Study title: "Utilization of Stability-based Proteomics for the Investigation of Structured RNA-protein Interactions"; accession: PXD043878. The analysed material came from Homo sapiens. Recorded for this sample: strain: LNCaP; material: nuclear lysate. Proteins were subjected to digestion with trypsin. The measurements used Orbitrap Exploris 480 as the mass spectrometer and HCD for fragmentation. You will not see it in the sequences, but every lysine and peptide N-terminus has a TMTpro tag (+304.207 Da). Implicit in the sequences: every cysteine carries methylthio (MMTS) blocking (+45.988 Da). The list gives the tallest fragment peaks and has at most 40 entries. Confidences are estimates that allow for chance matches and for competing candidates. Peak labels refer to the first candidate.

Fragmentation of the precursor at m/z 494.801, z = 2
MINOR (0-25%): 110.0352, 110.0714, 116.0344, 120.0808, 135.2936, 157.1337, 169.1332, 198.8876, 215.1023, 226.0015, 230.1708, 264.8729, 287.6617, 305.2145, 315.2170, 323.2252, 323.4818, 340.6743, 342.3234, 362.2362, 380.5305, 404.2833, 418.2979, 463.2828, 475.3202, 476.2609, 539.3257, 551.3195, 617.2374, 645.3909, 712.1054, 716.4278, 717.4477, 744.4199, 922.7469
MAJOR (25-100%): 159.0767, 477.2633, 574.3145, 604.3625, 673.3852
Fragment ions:
477.2633	b2
574.3145	b3
673.3852	b4
744.4199	b5
305.2145	whole tag
362.2362	b1
716.4278	a5
645.3909	a4
Interpretation: GDPVAIL (0.95)
Modifications: only the fixed ones
Molecular formula: C39[13C]7H78N8[15N]2O13
Monoisotopic mass: 987.5925 Da
Explained intensity: 37%
Bond coverage: 5 of 6
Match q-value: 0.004
From protein: Ribosome-binding protein 1 (RRBP1, Q9P2E9)
Protein positions: 692-698
Organism: Homo sapiens
Precursor neutral mass: 987.587 Da
Specificity: one end was not made by the enzyme